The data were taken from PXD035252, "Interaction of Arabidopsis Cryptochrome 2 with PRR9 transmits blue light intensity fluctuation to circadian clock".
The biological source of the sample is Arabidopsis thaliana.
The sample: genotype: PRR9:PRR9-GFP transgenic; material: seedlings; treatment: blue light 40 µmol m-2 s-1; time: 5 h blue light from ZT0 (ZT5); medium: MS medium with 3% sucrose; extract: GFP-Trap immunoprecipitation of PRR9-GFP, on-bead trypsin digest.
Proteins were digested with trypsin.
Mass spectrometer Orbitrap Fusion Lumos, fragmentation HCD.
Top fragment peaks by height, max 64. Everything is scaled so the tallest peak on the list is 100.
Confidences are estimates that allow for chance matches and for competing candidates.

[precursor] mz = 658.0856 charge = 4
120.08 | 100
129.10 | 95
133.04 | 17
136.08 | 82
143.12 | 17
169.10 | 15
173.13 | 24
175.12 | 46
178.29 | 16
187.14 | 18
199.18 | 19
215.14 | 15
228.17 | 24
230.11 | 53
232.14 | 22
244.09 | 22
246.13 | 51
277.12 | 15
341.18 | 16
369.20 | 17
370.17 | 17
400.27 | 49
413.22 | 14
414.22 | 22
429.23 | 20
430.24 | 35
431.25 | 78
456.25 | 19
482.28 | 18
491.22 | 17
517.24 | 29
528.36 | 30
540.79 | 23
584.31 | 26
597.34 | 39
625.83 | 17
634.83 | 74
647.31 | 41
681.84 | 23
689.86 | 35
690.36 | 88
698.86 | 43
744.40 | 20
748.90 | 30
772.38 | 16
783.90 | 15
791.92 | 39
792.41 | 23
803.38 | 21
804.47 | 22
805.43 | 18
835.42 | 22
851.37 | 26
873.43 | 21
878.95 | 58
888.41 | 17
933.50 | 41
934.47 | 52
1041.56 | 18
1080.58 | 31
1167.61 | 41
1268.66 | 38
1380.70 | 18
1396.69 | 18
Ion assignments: 175.12 [y1 +R], 400.27 [y3 +PK], 528.36 [y4 +K], 804.47 [y6 +FE], 933.50 [y7 +E], 1080.58 [y8 +F], 540.79 [y8++], 1167.61 [y9 +S], 584.31 [y9++], 1268.66 [y10 +T], 634.83 [y10++], 1396.69 [y11 +Q], 698.86 [y11++], 791.92 [y13++ +SV], 835.42 [y14++ +S], 878.95 [y15++ +S], 228.17 [b2 +KV], 597.34 [b6], 744.40 [b7 +F], 625.83 [y10-H2O++], 689.86 [y11-H2O++], 690.36 [y11-NH3++], 934.47 [y16-H2O++], 169.10 [PA internal], 230.11 [QT internal], 277.12 [FE internal], 370.17 [PASN internal], 120.08 [immonium F]
Leading candidate: KVPASNFESSSVQTSFEFEKPKR [0.99]
Modified residues: none
Formula: C117H181N31O38
Mass error: -1.9 ppm
Cleavages seen: 15 of 22
Residues whose order the peaks leave open: K1-V2, P3-N6, S11-V12, F18-E19, P21-K22